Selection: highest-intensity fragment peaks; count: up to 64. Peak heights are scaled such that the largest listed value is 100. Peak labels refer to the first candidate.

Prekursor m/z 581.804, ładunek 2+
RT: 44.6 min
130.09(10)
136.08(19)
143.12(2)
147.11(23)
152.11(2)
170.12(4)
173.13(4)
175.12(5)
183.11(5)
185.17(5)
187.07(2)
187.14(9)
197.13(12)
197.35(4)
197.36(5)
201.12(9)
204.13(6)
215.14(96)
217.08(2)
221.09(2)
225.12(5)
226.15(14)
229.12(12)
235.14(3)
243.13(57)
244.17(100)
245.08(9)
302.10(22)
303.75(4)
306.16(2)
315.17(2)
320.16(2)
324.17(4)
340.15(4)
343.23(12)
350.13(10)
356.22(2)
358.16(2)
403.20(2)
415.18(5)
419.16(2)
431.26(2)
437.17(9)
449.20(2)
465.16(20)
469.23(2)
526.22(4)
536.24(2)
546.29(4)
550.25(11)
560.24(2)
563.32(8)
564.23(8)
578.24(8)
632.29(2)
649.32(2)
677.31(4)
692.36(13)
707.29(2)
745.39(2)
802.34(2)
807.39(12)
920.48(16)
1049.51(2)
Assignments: y1 +K (147.11), y2 +P (244.17), y3 +V (343.23), y5 +GY (563.32), y6 +E (692.36), y7 +D (807.39), y8 +L (920.48), y9 +E (1049.51), b2 +LE (243.13), b3 +L (356.22), y1-NH3 (130.09), y2-H2O (226.15), y5-NH3 (546.29), b2-H2O (225.12), a2 (215.14), internal EG (187.07), internal VP (197.13), internal LD-CO (201.12), internal DE-CO (217.08), internal GY (221.09), internal LD (229.12), internal DE (245.08), internal DEG (302.10), internal GYV (320.16), internal ELD-H2O (340.15), internal EGY (350.13), internal ELD (358.16), internal LDEG (415.18), internal EGYV (449.20), internal DEGY (465.16), imm Y (136.08)
Ranking:
  LELDEGYVPK, probability 0.99
Mods: none
Elemental formula: C53H83N11O18
Backbone bonds with an ion: 8 of 9
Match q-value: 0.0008
Source protein: Albumin (ALB, P35747)
Position in protein: 514-523
Observed mass: 1161.593 Da
Cleavage: one end was not made by the enzyme
Residues the ladder does not order: G6-Y7

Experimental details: Sample species: Equus caballus. Label-free proteomics of horse cheek tooth dental pulp to characterise protein changes with ageing and dental disease. Teeth came from mature adult, old healthy and diseased (apical infection) horses, with old healthy teeth as age-matched controls for disease. nanoLC C18 90-min gradient, Q Exactive HF data-dependent top-16 HCD, label-free quantification. Enzymatic digestion was performed using trypsin. Acquisition instrument: Q Exactive HF.